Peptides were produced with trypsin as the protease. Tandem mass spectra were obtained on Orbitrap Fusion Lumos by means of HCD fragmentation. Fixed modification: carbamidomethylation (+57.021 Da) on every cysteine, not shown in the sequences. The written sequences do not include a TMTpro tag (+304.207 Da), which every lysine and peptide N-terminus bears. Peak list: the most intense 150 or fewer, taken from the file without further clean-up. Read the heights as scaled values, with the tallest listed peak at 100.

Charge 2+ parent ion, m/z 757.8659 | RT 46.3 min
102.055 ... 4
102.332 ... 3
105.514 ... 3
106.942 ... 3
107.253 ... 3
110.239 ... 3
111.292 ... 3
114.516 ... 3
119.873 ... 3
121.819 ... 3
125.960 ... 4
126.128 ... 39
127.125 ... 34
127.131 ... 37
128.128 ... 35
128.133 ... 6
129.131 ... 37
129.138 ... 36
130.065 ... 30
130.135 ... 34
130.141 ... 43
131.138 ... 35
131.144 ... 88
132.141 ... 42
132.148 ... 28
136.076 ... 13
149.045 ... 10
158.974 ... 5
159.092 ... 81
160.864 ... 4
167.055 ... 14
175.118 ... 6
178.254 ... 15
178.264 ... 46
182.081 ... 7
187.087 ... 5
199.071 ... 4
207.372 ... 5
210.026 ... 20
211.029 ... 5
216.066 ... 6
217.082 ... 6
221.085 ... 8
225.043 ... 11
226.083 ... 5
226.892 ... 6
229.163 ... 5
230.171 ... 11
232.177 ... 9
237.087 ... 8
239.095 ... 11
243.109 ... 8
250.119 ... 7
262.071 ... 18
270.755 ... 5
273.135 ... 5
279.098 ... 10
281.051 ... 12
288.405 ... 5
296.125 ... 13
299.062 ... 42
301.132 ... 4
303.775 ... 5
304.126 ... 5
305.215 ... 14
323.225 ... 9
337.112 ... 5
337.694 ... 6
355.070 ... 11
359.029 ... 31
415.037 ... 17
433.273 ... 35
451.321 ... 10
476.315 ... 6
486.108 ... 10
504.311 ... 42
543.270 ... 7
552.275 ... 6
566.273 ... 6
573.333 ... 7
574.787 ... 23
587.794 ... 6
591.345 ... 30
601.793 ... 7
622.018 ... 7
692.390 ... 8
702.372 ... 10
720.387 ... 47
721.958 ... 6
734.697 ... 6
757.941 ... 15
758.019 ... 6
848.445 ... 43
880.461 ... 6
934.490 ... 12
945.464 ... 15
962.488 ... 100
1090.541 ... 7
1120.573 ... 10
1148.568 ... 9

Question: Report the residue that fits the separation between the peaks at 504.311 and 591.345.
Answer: It works out to 87.034, which fits serine (S) (residue mass 87.032).

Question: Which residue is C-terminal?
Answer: Tyrosine (Y)

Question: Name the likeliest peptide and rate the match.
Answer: QASEQNWANY
Chance of being right: 99%

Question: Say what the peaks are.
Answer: 182.08 y1, 296.13 y2, 433.27 b1, 504.31 b2, 591.35 b3, 720.39 b4, 848.45 b5, 962.49 b6, 1148.57 b7, 279.10 y2-17, 573.33 b3-18, 702.37 b4-18, 945.46 b6-17, 476.32 a2, 692.39 a4, 934.49 a6, 1120.57 a7, 199.07 int(SE-18), 217.08 int(SE), 243.11 int(QN), 273.14 int(NW-28), 301.13 int(NW), 102.06 immonium E, 136.08 immonium Y, 159.09 immonium W, 305.22 cleaved tag, 126.13 reporter ion, 127.13 reporter ion, 127.13 reporter ion, 128.13 reporter ion, 128.13 reporter ion, 129.13 reporter ion, 129.14 reporter ion, 130.14 reporter ion, 130.14 reporter ion, 131.14 reporter ion, 131.14 reporter ion, 132.14 reporter ion, 132.15 reporter ion

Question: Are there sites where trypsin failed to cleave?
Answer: Zero missed sites.